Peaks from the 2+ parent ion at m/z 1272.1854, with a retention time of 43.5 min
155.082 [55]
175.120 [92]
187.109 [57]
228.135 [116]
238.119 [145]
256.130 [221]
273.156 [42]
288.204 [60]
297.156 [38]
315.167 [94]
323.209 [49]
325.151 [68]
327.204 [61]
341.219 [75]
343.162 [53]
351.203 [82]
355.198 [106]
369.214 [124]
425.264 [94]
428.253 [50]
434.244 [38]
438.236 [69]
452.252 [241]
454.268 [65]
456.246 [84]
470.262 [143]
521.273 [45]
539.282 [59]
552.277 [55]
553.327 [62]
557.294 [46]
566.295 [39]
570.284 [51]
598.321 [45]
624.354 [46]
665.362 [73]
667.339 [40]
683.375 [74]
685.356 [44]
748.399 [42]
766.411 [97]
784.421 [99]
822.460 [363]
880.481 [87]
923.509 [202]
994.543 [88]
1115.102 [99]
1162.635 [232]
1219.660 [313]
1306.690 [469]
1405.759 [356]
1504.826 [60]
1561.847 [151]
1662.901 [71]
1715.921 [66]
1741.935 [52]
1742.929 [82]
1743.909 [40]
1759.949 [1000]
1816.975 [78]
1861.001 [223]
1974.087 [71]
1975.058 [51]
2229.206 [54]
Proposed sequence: GAVSPGTLTPTGVVSGPAATPTAQHLR [99%]
Theoretical neutral mass: 2542.3503 Da; Precursor mass error: +2.3 ppm; Cleavages seen: 20 of 26; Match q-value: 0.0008; Species: Homo sapiens; Precursor neutral mass: 2542.356 Da; Stretches of unproven order: G1-V3, P5-T7, P17-A18, P21-T22
Identified fragments: [(155.082, "internal PG"), (175.120, "y1"), (187.109, "internal VS"), (228.135, "b3"), (238.119, "internal PGT-H2O"), (256.130, "internal PGT"), (288.204, "y2"), (297.156, "b4-H2O"), (315.167, "b4"), (343.162, "internal SPGT"), (355.198, "internal AVSP"), (369.214, "internal PGTL"), (425.264, "y3"), (438.236, "internal PAATP"), (454.268, "internal PTGVV"), (470.262, "internal PGTLT"), (539.282, "internal PAATPT"), (552.277, "b7-H2O"), (553.327, "y4"), (570.284, "b7"), (624.354, "y5"), (665.362, "b8-H2O"), (683.375, "b8"), (766.411, "b9-H2O"), (784.421, "b9"), (822.460, "y7"), (880.481, "y18^2+"), (923.509, "y8"), (994.543, "y9"), (1115.102, "y23^2+"), (1162.635, "y11"), (1219.660, "y12"), (1306.690, "y13"), (1405.759, "y14"), (1504.826, "y15"), (1561.847, "y16"), (1662.901, "y17"), (1741.935, "y18-H2O"), (1742.929, "y18-NH3"), (1759.949, "y18"), (1861.001, "y19"), (1974.087, "y20"), (2229.206, "y23")]

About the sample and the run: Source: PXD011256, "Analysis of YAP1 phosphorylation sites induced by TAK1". The sample originates from Homo sapiens. Recorded for this sample: strain: HEK293T; material: cells; genotype: Flag-YAP with HA-TAK1 kinase-dead overexpression; extract: anti-Flag immunoprecipitate (YAP). Protease used: trypsin. Data were collected with HCD fragmentation on LTQ Orbitrap Elite.